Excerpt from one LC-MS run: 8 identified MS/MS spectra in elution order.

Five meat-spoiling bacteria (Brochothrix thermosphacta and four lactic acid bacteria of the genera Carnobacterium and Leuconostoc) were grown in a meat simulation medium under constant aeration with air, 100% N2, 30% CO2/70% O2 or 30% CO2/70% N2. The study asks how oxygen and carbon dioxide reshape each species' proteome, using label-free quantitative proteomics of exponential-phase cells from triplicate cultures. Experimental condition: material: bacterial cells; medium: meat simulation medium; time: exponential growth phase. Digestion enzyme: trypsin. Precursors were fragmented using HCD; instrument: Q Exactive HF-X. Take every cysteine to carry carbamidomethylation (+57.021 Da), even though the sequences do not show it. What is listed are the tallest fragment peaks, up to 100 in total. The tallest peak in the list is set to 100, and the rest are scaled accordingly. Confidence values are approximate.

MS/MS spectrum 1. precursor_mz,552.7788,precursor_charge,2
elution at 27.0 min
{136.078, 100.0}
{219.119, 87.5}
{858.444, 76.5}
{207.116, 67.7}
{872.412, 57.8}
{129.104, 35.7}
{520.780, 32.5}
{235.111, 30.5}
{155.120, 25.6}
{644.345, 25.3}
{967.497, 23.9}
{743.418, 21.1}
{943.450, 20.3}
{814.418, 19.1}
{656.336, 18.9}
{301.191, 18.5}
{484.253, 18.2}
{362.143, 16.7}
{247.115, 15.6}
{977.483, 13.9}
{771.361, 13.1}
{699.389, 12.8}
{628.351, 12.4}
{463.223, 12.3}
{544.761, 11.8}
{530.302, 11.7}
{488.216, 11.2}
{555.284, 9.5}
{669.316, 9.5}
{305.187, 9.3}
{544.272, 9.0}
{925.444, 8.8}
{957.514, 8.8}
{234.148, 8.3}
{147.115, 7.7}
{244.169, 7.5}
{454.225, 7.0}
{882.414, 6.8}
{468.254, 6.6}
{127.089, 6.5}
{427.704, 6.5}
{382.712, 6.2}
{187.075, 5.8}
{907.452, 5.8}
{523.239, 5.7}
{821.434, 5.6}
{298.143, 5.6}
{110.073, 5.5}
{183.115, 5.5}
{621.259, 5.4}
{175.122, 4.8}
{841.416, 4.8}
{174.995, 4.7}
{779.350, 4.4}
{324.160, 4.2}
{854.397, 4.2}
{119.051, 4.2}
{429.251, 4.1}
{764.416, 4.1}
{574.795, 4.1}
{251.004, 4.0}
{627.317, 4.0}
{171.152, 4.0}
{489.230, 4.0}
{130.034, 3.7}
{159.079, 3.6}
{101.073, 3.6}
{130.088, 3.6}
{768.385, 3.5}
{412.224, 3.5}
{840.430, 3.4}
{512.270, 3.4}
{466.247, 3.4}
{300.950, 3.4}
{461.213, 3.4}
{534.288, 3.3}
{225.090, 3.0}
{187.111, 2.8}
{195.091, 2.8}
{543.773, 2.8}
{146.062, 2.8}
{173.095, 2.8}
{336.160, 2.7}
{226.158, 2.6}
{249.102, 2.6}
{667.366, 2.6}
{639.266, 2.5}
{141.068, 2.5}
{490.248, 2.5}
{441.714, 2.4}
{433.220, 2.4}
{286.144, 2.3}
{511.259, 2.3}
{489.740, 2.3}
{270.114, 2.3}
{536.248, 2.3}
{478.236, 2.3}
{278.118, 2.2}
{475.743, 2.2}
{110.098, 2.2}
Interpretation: M[Oxidation]VDVNTQGPK
ID confidence: very strong
Alternatives: -
Peak annotations: 147.115 -> y1; 244.169 -> y2; 301.191 -> y3; 429.251 -> y4; 530.302 -> y5; 644.345 -> y6; 743.418 -> y7; 858.444 -> y8; 957.514 -> y9; 247.115 -> b2; 362.143 -> b3; 461.213 -> b4; 129.104 -> y1-H2O; 130.088 -> y1-NH3; 226.158 -> y2-H2O; 412.224 -> y4-NH3; 627.317 -> y6-NH3; 840.430 -> y8-H2O; 841.416 -> y8-NH3; 183.115 -> b2-CH4SO; 298.143 -> b3-CH4SO; 511.259 -> b5-CH4SO; 219.119 -> a2; 433.220 -> a4; 520.780 -> precursor-CH4SO^2; 543.773 -> precursor-H2O^2; 101.073 -> imm(Q)
Likely interfering peptide: YATDTSYASK [z=2] - 234.148 -> y2; 235.111 -> b2; 305.187 -> y3; 336.160 -> b3; 468.254 -> y4; 555.284 -> y5; 656.336 -> y6; 771.361 -> y7; 872.412 -> y8; 943.450 -> y9

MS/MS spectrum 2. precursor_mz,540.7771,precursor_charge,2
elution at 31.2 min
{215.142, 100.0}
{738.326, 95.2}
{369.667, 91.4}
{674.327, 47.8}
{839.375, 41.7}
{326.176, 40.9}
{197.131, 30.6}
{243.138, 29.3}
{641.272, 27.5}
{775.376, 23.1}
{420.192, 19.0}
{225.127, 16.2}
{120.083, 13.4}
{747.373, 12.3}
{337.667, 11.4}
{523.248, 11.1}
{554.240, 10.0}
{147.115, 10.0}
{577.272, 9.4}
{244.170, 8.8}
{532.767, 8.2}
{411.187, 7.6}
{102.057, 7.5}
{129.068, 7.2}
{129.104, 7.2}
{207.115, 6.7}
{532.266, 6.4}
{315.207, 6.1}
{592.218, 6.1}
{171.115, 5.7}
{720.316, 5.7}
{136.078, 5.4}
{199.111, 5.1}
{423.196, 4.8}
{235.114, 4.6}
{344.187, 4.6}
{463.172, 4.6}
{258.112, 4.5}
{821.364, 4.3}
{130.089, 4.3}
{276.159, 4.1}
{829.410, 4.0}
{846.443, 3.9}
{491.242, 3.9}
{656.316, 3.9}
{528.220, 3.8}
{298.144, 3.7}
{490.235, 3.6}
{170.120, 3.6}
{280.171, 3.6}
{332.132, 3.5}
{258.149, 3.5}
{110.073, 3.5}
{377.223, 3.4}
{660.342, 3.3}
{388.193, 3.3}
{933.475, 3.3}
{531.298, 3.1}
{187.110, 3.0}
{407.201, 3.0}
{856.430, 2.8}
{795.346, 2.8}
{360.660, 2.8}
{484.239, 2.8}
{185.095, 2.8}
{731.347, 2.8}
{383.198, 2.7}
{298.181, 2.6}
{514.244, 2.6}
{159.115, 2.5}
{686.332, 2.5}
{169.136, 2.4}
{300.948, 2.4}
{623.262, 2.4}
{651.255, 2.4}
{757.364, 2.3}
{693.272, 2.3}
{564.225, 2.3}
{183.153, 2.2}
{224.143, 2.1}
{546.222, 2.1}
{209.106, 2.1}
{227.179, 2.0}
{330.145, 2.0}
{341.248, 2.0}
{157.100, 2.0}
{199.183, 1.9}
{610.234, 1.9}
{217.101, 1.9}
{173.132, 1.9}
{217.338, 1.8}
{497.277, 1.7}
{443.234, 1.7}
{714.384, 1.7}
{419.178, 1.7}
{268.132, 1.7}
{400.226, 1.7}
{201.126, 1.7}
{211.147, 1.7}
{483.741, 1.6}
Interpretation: FSVSEANQAK
ID confidence: strong
Alternatives: -
Peak annotations: 147.115 -> y1; 531.298 -> y5; 660.342 -> y6; 747.373 -> y7; 846.443 -> y8; 933.475 -> y9; 235.114 -> b2; 129.104 -> y1-H2O; 130.089 -> y1-NH3; 201.126 -> y2-NH3; 443.234 -> y4-NH3; 829.410 -> y8-NH3; 217.101 -> b2-H2O; 207.115 -> a2; 532.266 -> precursor-NH3^2; 102.057 -> imm(E); 120.083 -> imm(F); 532.767 -> precursor-NH3^2 13C
Likely interfering peptide: EITPSM[Oxidation]MEK [z=2] - 243.138 -> b2; 276.159 -> y2; 344.187 -> b3; 407.201 -> y3; 554.240 -> y4; 641.272 -> y5; 738.326 -> y6; 839.375 -> y7

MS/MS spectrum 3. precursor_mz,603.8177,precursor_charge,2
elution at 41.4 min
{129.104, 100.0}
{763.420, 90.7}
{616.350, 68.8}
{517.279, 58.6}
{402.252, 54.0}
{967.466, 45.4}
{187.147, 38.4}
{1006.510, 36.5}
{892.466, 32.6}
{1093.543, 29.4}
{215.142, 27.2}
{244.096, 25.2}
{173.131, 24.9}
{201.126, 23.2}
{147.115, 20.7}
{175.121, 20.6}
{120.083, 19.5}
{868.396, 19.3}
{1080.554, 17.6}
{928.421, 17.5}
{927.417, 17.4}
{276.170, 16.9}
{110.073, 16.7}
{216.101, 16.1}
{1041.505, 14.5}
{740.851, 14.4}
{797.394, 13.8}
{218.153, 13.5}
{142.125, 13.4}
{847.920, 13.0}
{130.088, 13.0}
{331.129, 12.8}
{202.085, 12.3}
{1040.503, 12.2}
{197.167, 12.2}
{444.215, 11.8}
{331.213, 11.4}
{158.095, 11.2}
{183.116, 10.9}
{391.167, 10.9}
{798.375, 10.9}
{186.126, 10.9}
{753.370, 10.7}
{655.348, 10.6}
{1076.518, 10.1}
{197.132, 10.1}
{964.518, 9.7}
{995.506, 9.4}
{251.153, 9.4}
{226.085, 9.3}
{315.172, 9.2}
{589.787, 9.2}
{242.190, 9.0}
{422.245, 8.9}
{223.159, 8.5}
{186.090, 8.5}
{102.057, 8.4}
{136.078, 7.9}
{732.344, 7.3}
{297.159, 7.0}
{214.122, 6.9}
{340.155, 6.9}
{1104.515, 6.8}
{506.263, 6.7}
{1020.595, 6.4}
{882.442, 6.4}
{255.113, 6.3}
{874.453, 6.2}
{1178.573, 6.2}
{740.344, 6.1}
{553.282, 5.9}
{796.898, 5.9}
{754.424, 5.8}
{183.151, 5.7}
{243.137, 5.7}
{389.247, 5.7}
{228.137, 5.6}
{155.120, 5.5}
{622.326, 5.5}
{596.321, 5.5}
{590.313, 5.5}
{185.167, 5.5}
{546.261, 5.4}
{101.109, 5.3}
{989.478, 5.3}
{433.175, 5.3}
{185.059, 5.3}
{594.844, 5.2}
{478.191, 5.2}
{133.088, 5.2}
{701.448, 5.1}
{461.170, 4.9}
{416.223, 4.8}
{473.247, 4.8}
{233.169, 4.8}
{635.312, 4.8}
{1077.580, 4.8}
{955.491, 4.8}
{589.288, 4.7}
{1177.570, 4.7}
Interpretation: LSNEFVDAGVR
ID confidence: very strong
Alternatives: -
Peak annotations: 175.121 -> y1; 331.213 -> y3; 402.252 -> y4; 517.279 -> y5; 616.350 -> y6; 763.420 -> y7; 892.466 -> y8; 1006.510 -> y9; 1093.543 -> y10; 201.126 -> b2; 315.172 -> b3; 444.215 -> b4; 158.095 -> y1-NH3; 874.453 -> y8-H2O; 989.478 -> y9-NH3; 1076.518 -> y10-NH3; 183.116 -> b2-H2O; 297.159 -> b3-H2O; 173.131 -> a2; 416.223 -> a4; 228.137 -> AGV internal; 244.096 -> DAG internal; 331.129 -> SNE internal; 391.167 -> NEF internal; 102.057 -> imm(E); 120.083 -> imm(F)

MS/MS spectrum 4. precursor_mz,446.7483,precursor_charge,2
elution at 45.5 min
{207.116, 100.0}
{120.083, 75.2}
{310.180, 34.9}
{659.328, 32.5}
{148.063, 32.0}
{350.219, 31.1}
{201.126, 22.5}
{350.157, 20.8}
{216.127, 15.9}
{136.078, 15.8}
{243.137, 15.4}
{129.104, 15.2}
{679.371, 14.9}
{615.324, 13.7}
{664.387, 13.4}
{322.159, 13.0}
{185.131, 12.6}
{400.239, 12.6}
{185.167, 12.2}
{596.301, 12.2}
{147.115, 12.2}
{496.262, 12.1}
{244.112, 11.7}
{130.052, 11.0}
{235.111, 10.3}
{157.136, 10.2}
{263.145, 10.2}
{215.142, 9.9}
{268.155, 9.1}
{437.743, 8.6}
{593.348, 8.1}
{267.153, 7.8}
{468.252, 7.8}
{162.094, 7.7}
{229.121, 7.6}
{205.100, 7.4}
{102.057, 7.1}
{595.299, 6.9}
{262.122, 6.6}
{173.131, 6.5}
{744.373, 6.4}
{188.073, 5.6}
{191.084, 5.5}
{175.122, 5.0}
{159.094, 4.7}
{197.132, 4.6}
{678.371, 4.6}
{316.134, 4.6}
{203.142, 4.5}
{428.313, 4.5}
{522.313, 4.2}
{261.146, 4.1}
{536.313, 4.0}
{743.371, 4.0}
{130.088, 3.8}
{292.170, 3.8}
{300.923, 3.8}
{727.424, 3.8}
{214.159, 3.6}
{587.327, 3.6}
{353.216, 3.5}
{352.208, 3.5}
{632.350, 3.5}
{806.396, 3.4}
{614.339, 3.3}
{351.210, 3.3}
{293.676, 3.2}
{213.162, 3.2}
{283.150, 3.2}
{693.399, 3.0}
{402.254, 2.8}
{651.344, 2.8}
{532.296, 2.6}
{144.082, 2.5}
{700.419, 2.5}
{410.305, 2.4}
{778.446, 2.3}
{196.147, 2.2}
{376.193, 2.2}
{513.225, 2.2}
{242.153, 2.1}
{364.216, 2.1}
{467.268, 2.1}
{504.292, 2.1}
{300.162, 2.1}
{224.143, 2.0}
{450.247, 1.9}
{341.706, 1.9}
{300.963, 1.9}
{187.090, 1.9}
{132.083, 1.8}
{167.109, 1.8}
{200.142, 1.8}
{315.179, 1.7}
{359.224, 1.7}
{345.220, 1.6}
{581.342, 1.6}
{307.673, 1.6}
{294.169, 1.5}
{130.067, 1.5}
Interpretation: QLKDFLE
ID confidence: strong
Alternatives: -
Peak annotations: 148.063 -> y1; 261.146 -> y2; 651.344 -> y5; 242.153 -> b2; 632.350 -> b5; 130.052 -> y1-H2O; 243.137 -> y2-H2O; 224.143 -> b2-H2O; 467.268 -> b4-H2O; 468.252 -> b4-NH3; 614.339 -> b5-H2O; 615.324 -> b5-NH3; 307.673 -> b5-H2O^2; 727.424 -> b6-H2O; 364.216 -> b6-H2O^2; 214.159 -> a2; 437.743 -> precursor-H2O^2; 376.193 -> DFL internal; 504.292 -> LKDF internal; 102.057 -> imm(E); 120.083 -> imm(F)
Likely interfering peptide: DLAAALYR [z=2] - 175.122 -> y1; 229.121 -> b2; 300.162 -> b3; 522.313 -> y4; 593.348 -> y5; 664.387 -> y6

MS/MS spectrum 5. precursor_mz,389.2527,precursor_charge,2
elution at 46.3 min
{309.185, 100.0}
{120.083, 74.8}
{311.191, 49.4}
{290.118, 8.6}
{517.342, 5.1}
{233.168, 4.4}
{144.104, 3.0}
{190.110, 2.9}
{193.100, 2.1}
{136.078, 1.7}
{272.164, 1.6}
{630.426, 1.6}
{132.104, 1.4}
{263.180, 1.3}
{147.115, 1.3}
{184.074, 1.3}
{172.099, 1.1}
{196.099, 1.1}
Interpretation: FLSLAVK
ID confidence: very strong
Alternatives: -
Peak annotations: 147.115 -> y1; 517.342 -> y5; 630.426 -> y6; 233.168 -> a2; 120.083 -> imm(F)

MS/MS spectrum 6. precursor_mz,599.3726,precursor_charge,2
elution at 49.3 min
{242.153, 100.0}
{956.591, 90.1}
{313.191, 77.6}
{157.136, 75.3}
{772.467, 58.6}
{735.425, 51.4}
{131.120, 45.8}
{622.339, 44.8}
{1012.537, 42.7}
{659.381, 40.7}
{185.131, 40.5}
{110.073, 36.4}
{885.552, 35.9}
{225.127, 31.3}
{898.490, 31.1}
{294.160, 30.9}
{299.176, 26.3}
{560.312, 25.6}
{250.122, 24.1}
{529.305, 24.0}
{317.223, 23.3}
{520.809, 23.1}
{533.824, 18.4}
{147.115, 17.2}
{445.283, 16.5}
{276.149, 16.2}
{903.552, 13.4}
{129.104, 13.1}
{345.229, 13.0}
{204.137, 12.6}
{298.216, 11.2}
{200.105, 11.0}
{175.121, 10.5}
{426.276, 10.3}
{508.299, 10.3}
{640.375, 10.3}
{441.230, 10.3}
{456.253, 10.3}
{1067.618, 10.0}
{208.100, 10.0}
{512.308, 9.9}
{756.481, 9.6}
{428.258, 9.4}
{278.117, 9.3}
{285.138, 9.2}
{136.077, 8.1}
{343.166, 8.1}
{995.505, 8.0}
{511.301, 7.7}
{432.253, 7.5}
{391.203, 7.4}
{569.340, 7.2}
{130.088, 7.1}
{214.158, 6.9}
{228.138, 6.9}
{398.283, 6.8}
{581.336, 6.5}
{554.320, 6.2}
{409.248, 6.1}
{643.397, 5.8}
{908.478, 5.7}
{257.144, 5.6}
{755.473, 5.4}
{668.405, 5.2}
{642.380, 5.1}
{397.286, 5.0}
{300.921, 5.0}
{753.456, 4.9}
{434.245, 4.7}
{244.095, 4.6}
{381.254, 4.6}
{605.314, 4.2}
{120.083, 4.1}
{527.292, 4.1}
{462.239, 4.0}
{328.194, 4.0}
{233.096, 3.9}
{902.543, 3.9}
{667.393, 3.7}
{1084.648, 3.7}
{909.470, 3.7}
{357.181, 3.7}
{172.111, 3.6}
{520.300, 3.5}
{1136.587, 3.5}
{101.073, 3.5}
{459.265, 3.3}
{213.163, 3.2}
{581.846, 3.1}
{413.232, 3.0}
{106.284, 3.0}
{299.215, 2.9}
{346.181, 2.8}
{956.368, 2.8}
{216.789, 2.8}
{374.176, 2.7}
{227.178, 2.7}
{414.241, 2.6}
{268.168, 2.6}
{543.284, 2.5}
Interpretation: IQAIIVDQLGK
ID confidence: very strong
Alternatives: -
Peak annotations: 147.115 -> y1; 204.137 -> y2; 317.223 -> y3; 445.283 -> y4; 560.312 -> y5; 659.381 -> y6; 772.467 -> y7; 885.552 -> y8; 956.591 -> y9; 1084.648 -> y10; 242.153 -> b2; 313.191 -> b3; 426.276 -> b4; 753.456 -> b7; 129.104 -> y1-H2O; 130.088 -> y1-NH3; 428.258 -> y4-NH3; 543.284 -> y5-NH3; 1067.618 -> y10-NH3; 533.824 -> y10-H2O^2; 225.127 -> b2-NH3; 409.248 -> b4-NH3; 214.158 -> a2; 398.283 -> a4; 172.111 -> QA-CO internal; 200.105 -> QA internal; 213.163 -> IV internal; 227.178 -> II internal; 244.095 -> DQ internal; 298.216 -> AII internal; 328.194 -> IVD internal; 343.166 -> VDQ internal; 357.181 -> DQL internal; 397.286 -> AIIV internal; 456.253 -> IVDQ internal; 101.073 -> imm(Q)
Likely interfering peptide: ALNYLNYGLR [z=2] - 175.121 -> y1; 185.131 -> b2; 299.176 -> b3; 345.229 -> y3; 462.239 -> b4; 622.339 -> y5; 735.425 -> y6; 898.490 -> y7; 1012.537 -> y8

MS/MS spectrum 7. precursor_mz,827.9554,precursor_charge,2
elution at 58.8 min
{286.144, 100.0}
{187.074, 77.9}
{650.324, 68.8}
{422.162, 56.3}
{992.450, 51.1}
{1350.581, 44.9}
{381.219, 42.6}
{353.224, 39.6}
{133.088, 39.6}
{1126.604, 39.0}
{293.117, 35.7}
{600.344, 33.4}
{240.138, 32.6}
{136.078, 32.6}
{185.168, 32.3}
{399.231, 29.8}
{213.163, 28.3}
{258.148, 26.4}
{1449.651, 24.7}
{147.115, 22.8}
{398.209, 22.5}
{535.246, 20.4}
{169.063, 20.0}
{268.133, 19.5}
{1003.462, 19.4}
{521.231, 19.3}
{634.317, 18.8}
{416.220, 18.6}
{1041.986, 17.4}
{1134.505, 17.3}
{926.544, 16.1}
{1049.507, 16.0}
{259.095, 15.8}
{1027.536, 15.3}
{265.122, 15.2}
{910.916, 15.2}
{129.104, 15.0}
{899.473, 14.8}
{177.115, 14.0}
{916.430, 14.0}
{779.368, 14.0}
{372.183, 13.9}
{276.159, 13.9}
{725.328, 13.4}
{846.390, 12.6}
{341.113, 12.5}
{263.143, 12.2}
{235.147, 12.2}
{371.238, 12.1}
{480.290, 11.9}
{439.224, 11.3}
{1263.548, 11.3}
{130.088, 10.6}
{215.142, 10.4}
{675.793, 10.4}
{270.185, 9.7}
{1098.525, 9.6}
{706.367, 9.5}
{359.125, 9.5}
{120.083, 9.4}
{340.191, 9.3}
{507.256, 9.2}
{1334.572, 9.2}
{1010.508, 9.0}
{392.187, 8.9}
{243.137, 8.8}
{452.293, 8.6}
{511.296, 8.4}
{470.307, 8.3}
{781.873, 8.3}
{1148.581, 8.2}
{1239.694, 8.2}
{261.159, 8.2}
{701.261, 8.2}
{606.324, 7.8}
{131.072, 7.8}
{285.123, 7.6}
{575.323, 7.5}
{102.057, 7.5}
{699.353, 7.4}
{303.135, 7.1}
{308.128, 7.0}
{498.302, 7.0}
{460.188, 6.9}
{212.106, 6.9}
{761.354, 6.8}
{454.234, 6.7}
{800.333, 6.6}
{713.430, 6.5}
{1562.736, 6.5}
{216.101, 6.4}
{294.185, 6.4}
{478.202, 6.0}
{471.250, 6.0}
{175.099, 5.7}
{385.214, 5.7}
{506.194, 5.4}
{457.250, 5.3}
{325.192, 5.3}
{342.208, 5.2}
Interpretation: ISNTIVQSLNQYFK
ID confidence: strong
Alternatives: -
Peak annotations: 147.115 -> y1; 294.185 -> y2; 457.250 -> y3; 699.353 -> y5; 899.473 -> y7; 1027.536 -> y8; 1126.604 -> y9; 1239.694 -> y10; 416.220 -> b4; 129.104 -> y1-H2O; 130.088 -> y1-NH3; 1010.508 -> y8-NH3; 398.209 -> b4-H2O; 511.296 -> b5-H2O; 120.083 -> imm(F); 136.078 -> imm(Y)
Likely interfering peptide: EDNFVDEVMSQVNK [z=2] - 261.159 -> y2; 359.125 -> b3; 506.194 -> b4; 575.323 -> y5; 706.367 -> y6; 1049.507 -> y9; 1148.581 -> y10

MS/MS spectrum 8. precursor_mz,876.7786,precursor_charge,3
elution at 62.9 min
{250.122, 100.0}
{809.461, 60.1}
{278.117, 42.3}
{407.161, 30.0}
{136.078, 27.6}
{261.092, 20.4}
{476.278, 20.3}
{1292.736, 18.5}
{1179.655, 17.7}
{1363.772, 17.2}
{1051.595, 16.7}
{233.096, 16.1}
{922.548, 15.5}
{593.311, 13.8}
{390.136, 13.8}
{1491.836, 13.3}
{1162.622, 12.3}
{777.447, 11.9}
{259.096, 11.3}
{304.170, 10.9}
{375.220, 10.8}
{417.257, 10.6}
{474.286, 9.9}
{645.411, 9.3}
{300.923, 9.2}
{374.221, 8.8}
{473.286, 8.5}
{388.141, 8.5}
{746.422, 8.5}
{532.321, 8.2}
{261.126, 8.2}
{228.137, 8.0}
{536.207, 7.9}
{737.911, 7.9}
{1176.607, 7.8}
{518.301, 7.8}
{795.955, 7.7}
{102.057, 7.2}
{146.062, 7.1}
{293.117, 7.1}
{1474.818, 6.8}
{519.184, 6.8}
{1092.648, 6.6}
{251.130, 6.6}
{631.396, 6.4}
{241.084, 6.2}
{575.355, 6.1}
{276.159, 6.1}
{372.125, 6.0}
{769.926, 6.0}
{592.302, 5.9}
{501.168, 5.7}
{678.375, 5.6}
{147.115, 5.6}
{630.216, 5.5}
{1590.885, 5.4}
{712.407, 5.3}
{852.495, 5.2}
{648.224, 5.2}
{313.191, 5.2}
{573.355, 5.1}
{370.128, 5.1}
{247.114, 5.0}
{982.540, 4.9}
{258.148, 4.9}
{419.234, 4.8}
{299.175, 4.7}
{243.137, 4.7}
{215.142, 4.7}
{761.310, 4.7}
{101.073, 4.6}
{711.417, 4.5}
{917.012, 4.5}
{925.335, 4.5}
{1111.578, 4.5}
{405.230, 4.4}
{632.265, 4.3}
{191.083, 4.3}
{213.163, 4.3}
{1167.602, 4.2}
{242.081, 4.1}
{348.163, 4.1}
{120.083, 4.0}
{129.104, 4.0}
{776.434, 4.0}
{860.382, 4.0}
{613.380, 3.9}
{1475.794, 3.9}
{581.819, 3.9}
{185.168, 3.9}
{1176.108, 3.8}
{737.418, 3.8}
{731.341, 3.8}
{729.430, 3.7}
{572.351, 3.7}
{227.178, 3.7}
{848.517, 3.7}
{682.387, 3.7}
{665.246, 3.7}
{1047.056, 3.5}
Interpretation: NYEEEMELVQALQELPHVTVEK
ID confidence: very strong
Alternatives: -
Peak annotations: 147.115 -> y1; 276.159 -> y2; 476.278 -> y4; 575.355 -> y5; 712.407 -> y6; 809.461 -> y7; 405.230 -> y7^2; 922.548 -> y8; 1051.595 -> y9; 1179.655 -> y10; 1292.736 -> y11; 1363.772 -> y12; 682.387 -> y12^2; 1491.836 -> y13; 746.422 -> y13^2; 1590.885 -> y14; 795.955 -> y14^2; 852.495 -> y15^2; 917.012 -> y16^2; 982.540 -> y17^2; 1047.056 -> y18^2; 1111.578 -> y19^2; 1176.108 -> y20^2; 278.117 -> b2; 407.161 -> b3; 536.207 -> b4; 665.246 -> b5; 925.335 -> b7; 129.104 -> y1-H2O; 258.148 -> y2-H2O; 1162.622 -> y10-NH3; 581.819 -> y10-NH3^2; 1474.818 -> y13-NH3; 737.418 -> y13-H2O^2; 737.911 -> y13-NH3^2; 1167.602 -> y20-NH3^2; 261.092 -> b2-NH3; 390.136 -> b3-NH3; 519.184 -> b4-NH3; 648.224 -> b5-NH3; 250.122 -> a2; 185.168 -> LV-CO internal; 213.163 -> LV internal; 215.142 -> EL-CO internal; 228.137 -> VQ internal; 241.084 -> EE-H2O internal; 243.137 -> EL internal; 259.096 -> EE internal; 293.117 -> YE internal; 299.175 -> VQA internal; 313.191 -> QAL internal; 370.128 -> EEE-H2O internal; 388.141 -> EEE internal; 101.073 -> imm(Q); 102.057 -> imm(E); 136.078 -> imm(Y); 1176.607 -> y20^2 13C